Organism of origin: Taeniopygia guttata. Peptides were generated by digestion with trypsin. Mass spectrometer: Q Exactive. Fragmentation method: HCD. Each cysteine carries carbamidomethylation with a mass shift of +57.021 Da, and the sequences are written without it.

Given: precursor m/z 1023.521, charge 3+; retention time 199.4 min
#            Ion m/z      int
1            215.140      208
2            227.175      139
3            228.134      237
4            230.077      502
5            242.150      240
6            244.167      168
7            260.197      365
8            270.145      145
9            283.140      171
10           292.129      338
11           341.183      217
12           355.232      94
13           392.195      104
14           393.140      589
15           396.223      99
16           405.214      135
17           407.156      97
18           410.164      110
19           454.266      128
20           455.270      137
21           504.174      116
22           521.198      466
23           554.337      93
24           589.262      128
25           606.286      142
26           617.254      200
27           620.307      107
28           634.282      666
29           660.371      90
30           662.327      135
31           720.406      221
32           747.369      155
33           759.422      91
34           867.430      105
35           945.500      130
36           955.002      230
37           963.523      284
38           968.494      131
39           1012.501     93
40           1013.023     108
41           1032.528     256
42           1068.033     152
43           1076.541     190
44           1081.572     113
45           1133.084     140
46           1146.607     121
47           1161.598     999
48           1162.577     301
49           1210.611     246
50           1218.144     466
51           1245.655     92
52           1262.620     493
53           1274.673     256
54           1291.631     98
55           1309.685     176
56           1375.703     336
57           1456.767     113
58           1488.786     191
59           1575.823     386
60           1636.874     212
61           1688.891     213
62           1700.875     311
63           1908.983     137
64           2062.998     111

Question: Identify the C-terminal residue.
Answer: Residue: lysine (K).

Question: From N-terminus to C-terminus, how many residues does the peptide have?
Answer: It contains 27 residues.

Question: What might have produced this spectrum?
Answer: NDYQLIGIQDGYLSLLTESGEVREDLK [near certain]

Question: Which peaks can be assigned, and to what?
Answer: LT internal 215.14; LI internal 227.18; b2+ 230.08; QL internal 242.15; y2+ 260.20; YQ internal 292.13; QLI internal 355.23; b3+ 393.14; YQL internal 405.21; DYQ internal 407.16; b4-NH3+ 504.17; b4+ 521.20; a5+ 606.29; b5-NH3+ 617.25; b5+ 634.28; y5+ 660.37; b6+ 747.37; y8+ 945.50; y17++ 955.00; y18++ 1012.50; y9+ 1032.53; y19-NH3++ 1068.03; y19++ 1076.54; y20++ 1133.08; y22++ 1218.14; y11+ 1262.62; y23++ 1274.67; y12+ 1375.70; y13+ 1488.79; y14+ 1575.82; y15+ 1688.89; y17+ 1908.98

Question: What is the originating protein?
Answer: Eukaryotic translation initiation factor 5A (EIF5A2, A0A674GCF2), residues 87 to 113.